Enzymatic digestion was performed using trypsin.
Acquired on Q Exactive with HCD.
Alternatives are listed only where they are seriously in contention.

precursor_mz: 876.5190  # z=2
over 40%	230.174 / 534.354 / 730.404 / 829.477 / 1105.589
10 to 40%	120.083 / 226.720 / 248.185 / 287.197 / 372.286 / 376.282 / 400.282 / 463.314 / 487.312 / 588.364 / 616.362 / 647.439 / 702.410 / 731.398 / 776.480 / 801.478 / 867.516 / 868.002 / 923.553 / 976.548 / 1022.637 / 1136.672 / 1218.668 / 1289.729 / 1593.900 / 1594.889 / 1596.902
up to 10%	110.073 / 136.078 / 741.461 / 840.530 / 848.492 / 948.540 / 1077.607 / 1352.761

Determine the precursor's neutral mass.
The calculation (m/z − 1.00728) × 2 returns 1751.023 Da.

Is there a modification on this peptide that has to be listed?
Yes, it is modified: a TMT 6/10/11-plex tag on the N-terminus and a TMT 6/10/11-plex tag on K12.

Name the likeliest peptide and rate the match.
1) (+229.16)-GLSENVFEIASK(+229.16): 0.99

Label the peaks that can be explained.
230.174 [whole tag] | 730.404 [b5] | 1105.589 [b8] | 829.477 [b6] | 534.354 [y3] | 376.282 [y1] | 463.314 [y2] | 923.553 [y6] | 647.439 [y4] | 287.197 [b1] | 801.478 [a6] | 976.548 [b7] | 868.002 [parent-NH3^2] | 616.362 [b4] | 372.286 [a2] | 1218.668 [b9] | 776.480 [y5] | 400.282 [b2] | 867.516 [parent-H2O^2] | 731.398 [b5 iso1] | 120.083 [imm F] | 1289.729 [b10] | 588.364 [a4] | 1136.672 [y8] | 487.312 [b3] | 702.410 [a5] | 1022.637 [y7] | 948.540 [a7] | 1352.761 [y10] | 1077.607 [a8]

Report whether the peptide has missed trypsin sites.
No, none.